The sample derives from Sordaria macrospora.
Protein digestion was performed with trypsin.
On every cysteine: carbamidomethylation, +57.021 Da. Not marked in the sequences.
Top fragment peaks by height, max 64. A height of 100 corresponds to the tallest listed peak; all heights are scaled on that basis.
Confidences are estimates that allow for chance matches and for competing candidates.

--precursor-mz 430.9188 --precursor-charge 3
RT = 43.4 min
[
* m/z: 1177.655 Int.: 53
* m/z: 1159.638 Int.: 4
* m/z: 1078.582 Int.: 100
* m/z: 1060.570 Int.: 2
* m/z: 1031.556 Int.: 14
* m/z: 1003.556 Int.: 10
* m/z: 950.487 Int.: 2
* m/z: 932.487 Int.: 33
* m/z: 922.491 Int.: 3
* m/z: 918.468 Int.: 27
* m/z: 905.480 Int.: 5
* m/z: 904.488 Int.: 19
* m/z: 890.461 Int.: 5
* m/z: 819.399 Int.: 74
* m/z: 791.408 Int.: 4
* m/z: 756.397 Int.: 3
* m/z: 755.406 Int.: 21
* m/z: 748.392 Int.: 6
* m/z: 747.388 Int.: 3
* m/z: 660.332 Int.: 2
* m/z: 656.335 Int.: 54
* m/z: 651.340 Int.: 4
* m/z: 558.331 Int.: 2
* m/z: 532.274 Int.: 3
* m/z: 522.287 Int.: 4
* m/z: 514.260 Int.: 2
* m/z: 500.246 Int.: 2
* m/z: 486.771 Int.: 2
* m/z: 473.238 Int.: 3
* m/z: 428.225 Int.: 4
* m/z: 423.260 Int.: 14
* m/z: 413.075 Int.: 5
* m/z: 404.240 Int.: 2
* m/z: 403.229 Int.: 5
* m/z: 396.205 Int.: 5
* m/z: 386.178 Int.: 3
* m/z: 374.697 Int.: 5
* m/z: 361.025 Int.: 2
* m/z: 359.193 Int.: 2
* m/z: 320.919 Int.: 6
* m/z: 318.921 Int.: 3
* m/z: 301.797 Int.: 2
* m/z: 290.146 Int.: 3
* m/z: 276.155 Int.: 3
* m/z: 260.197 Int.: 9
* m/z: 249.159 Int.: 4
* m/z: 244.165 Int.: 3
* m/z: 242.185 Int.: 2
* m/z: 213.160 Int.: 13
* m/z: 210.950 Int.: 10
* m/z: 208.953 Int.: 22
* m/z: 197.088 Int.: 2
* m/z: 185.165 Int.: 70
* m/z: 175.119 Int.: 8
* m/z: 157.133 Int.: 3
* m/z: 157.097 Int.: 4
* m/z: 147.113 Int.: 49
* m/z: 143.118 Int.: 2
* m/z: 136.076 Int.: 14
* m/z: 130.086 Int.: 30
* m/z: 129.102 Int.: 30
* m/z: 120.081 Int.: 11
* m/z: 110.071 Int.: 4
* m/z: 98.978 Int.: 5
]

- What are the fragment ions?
  129.102: y1-H2O; 130.086: y1-NH3; 136.076: imm(Y); 147.113: y1; 157.097: VG internal; 185.165: a2; 213.160: b2; 242.185: a3; 260.197: y2; 404.240: y6^2; 423.260: y3; 428.225: GVDR internal; 500.246: DRLD internal; 904.488: y7-H2O; 905.480: y7-NH3; 922.491: y7; 1003.556: y8-H2O; 1031.556: b9; 1060.570: y9-H2O; 1078.582: y9; 1159.638: y10-H2O; 1177.655: y10

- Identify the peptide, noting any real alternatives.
  #1 IVGVDRLDYIK, almost certain

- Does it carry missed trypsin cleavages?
  Missed cleavage count: 1; located after R6.

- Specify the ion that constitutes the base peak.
  m/z 1078.582, ion y9, the last 9 residues (GVDRLDYIK), charge 1+.